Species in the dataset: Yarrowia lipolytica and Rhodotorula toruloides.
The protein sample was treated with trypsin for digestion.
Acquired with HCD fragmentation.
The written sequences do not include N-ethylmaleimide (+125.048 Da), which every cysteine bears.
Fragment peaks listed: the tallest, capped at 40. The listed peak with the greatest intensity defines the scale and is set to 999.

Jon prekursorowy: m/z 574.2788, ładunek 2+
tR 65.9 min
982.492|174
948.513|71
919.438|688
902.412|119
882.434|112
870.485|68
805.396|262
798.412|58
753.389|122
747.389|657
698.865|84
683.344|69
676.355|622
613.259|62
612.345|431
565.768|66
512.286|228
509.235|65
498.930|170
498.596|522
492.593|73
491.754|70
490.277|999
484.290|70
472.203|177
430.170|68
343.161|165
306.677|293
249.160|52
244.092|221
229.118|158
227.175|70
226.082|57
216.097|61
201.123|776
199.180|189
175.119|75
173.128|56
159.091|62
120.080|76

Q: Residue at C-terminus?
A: Arginine, symbol R.

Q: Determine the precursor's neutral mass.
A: Mass (neutral) 1146.543 Da, computed as (m/z − 1.00728) × 2.

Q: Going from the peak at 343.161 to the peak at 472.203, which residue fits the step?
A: The gap is 129.042, which matches glutamate (E), residue mass 129.043.

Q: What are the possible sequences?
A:
1. DINEWPAFR, 99%

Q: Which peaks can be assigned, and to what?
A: 120.080 -> imm F; 159.091 -> imm W; 175.119 -> y1; 201.123 -> a2; 216.097 -> internal NE-CO; 226.082 -> internal NE-H2O; 229.118 -> b2; 244.092 -> internal NE; 343.161 -> b3; 430.170 -> internal NEW; 472.203 -> b4; 490.277 -> y4; 565.768 -> prec-NH3 2+; 676.355 -> y5; 805.396 -> y6; 902.412 -> y7-NH3; 919.438 -> y7